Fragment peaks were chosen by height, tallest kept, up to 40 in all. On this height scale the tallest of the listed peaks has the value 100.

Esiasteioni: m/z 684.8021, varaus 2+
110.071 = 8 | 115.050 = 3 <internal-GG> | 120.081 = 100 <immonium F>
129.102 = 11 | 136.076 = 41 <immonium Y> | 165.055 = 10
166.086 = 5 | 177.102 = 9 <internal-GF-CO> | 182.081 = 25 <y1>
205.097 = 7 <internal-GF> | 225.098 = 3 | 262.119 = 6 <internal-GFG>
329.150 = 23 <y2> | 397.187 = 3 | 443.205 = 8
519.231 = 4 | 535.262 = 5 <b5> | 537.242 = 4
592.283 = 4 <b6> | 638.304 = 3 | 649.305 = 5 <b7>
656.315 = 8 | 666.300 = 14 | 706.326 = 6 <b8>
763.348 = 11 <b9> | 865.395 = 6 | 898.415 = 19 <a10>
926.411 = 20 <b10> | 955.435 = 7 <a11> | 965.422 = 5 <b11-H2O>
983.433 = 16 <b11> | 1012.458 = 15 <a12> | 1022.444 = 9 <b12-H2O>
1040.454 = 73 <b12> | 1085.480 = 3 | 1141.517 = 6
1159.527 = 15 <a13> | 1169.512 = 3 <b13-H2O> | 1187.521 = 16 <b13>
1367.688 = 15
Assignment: SSRGFGGGGYGGFY (prob. 99%)
Chemical formula: C62H81N17O19
Monoisotopic mass: 1367.5895 Da
Mass error: +0.1 ppm
Matched intensity: 80%
Protein: ATP-dependent RNA helicase DDX3X (DDX3X, O00571)
Location: 630-643
Observed mass: 1367.590 Da
Order not fixed by the main ion series: S1-F5

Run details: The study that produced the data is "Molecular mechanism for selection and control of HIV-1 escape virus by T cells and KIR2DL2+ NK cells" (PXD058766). The study covers Homo sapiens and Human immunodeficiency virus 1. Experimental condition: strain: CD4.221-C*12:02; material: B lymphoblastoid cells; treatment: HIV-1 NL4-3 PolV472A infection; genotype: virus Pol V472A mutant; time: 3 days post infection; extract: HLA class I peptides (W6/32 immunoprecipitation); fraction: odd fraction pool. Enzyme: none (no digestion step). These spectra were measured on Q Exactive HF.